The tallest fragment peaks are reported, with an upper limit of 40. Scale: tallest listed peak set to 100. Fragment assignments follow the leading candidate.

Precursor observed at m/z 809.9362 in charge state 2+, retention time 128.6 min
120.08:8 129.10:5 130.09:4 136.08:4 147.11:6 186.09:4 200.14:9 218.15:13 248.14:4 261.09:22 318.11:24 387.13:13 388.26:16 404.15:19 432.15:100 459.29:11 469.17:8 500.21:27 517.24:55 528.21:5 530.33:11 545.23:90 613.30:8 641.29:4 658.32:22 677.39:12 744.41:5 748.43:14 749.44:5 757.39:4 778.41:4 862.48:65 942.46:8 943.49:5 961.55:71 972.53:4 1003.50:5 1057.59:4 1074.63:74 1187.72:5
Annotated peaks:
- y1 +K, 147.11
- y2 +A, 218.15
- y4 +GI, 388.26
- y5 +A, 459.29
- y6 +A, 530.33
- y7 +F, 677.39
- y8 +A, 748.43
- y9 +N, 862.48
- y10 +V, 961.55
- y11 +L, 1074.63
- y12 +I, 1187.72
- b2 +YN(-17.03), 261.09
- b3 +G, 318.11
- b4 +N, 432.15
- b5 +I, 545.23
- b6 +L, 658.32
- b7 +V, 757.39
- b9 +NA, 942.46
- y1-H2O, 129.10
- y1-NH3, 130.09
- y2-H2O, 200.14
- y11-NH3, 1057.59
- b5-NH3, 528.21
- b6-NH3, 641.29
- a4, 404.15
- a5, 517.24
- int(NA), 186.09
- immonium F, 120.08
- immonium Y, 136.08
Peptide: YN(-17.03)GNILVNAFAAGIAK - likely
Observed mass: 1617.858 Da

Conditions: Enzyme: trypsin. The measurements used Orbitrap Exploris 480 as the mass spectrometer and HCD for fragmentation.